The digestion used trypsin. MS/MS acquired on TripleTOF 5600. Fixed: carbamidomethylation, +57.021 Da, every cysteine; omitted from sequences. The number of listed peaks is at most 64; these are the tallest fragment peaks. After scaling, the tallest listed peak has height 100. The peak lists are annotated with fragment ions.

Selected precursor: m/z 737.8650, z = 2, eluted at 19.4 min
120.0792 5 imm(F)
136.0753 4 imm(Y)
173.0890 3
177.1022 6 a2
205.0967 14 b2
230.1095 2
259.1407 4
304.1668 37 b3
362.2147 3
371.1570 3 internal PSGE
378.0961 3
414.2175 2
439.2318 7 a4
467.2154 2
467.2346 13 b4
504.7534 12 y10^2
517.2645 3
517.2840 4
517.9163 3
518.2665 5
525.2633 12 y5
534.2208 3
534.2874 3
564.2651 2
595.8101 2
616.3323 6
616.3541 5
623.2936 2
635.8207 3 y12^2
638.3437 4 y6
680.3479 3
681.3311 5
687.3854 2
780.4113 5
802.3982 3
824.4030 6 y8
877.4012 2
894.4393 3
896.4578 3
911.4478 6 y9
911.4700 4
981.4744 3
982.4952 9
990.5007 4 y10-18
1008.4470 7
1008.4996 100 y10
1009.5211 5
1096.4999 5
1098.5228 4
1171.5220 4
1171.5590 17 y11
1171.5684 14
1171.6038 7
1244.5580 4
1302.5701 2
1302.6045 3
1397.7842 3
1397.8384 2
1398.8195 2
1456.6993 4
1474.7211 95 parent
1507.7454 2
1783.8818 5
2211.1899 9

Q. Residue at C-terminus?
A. Lysine, written K.

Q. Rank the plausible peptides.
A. GFVYPSGEIYGGTK
Confidence: 99%

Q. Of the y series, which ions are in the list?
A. y5, y6, y8, y9, y10, y11 and y12.